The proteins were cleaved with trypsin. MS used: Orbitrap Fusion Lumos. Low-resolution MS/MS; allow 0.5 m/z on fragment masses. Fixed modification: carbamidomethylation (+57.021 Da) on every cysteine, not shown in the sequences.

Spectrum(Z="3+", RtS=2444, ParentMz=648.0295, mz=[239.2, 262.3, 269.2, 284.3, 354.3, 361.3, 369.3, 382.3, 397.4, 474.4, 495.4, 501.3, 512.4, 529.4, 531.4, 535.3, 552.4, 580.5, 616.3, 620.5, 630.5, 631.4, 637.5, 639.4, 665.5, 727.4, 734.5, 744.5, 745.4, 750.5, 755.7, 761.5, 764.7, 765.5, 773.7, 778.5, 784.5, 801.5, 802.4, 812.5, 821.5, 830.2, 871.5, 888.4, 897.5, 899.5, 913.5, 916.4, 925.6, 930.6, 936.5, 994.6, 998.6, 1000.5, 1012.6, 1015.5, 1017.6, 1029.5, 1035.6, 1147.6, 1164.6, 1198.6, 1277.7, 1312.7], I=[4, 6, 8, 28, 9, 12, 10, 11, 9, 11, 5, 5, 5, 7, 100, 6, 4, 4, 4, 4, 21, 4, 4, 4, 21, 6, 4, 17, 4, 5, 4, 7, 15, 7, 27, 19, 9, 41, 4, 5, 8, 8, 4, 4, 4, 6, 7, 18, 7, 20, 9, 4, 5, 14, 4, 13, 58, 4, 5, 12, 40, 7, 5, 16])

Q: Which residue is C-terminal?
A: R (arginine).

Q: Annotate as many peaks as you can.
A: 262.3 (y2), 361.3 (y3), 474.4 (y4), 531.4 (y5), 630.5 (y6), 744.5 (y7), 801.5 (y8), 930.6 (y9), 1017.6 (y10), 1164.6 (y11), 1277.7 (y12), 639.4 (y12++), 773.7 (y15++), 830.2 (y16++), 284.3 (b3), 397.4 (b4), 665.5 (b7), 778.5 (b8), 925.6 (b9), 1012.6 (b10), 1198.6 (b12), 1312.7 (b13), 727.4 (y7-NH3), 784.5 (y8-NH3), 913.5 (y9-NH3), 1000.5 (y10-NH3), 1147.6 (y11-NH3), 764.7 (y15-H2O++), 761.5 (b8-NH3), 994.6 (b10-H2O), 369.3 (a4), 637.5 (a7), 750.5 (a8), 631.4 (y6 13C), 745.4 (y7 13C), 802.4 (y8 13C)

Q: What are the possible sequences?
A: LGILPGNIFSEGNVGLVSR
Confidence: near certain

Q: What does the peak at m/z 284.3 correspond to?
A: Ion b3 is the peak at m/z 284.3: the first 3 residues (LGI), charge 1+.

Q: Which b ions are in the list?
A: b3, b4, b7, b8, b9, b10, b12 and b13.